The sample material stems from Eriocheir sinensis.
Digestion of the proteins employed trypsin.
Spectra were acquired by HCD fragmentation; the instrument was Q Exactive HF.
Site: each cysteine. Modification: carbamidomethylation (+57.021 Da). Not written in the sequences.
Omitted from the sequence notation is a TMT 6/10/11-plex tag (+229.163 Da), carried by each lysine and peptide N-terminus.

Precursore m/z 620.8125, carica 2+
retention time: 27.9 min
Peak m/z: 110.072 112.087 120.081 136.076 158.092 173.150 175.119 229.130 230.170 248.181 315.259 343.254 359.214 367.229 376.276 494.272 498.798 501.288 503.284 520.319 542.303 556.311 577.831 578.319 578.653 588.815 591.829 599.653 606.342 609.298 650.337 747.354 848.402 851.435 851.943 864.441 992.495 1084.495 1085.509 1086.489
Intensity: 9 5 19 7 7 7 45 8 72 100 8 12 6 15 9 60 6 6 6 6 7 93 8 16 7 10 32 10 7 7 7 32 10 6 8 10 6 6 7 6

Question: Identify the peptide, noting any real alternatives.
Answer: {"LCEN(deam)TFAR": 0.99}

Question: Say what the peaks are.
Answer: R-NH3 immonium = 112.087, F immonium = 120.081, y1-NH3 = 158.092, y1 = 175.119, y2-NH3 = 229.130, whole tag = 230.170, a1 = 315.259, b1 = 343.254, y4 = 494.272, b2 = 503.284, y5 = 609.298, b4 = 747.354, b5 = 848.402

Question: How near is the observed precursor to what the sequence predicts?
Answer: With a calculated m/z of 620.8133, the error comes to -1.3 ppm.

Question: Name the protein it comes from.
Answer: protein-glutamine gamma-glutamyltransferase (A0A0P0II04), residues 506 to 513.

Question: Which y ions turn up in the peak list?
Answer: y1, y4 and y5.